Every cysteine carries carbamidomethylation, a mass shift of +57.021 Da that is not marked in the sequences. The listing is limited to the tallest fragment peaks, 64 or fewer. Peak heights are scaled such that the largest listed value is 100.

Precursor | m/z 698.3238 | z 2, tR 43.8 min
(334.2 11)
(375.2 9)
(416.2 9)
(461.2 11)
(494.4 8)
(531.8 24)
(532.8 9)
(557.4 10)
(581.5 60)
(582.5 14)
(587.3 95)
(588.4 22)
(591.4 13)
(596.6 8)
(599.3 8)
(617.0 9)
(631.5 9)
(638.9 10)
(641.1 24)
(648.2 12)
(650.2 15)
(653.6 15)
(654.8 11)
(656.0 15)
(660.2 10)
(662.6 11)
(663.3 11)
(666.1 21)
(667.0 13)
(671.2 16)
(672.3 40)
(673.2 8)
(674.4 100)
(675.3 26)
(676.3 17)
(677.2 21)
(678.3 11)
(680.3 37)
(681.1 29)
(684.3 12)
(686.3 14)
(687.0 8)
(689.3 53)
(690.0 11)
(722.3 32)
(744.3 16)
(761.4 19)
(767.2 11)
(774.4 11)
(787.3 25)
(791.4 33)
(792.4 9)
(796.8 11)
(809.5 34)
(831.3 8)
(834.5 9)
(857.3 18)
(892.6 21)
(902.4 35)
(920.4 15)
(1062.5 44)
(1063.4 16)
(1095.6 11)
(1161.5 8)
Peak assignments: 375.2 = y3+ | 587.3 = y5+ | 674.4 = y6+ | 787.3 = y7+ | 902.4 = y8+ | 1062.5 = y9+ | 531.8 = y9++ | 1161.5 = y10+ | 581.5 = y10++ | 334.2 = b3+ | 494.4 = b4+ | 722.3 = b6+ | 809.5 = b7+ | 791.4 = b7-H2O+ | 689.3 = parent-H2O++ | 588.4 = y5+ M+1 | 675.3 = y6+ M+1 | 792.4 = b7-H2O+ M+1 | 1063.4 = y9+ M+1
Interpretation: AYVCDLSPDEAR
ID confidence: 99%
Could also be: n/a
Elemental formula: C58H90N16O22S; Calculated monoisotopic mass: 1394.6136 Da; Error: +13.9 ppm; Matched intensity: 50%; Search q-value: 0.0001; Measured neutral mass: 1394.633 Da; Order not shown by the fragments: A1-Y2, P8-D9, E10-R12

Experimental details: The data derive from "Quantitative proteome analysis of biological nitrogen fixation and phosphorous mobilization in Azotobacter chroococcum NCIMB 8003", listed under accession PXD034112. Protease used: trypsin. How were the spectra acquired? On Orbitrap Fusion, using CID. Fragments were measured at unit resolution, so match them within 0.5 m/z.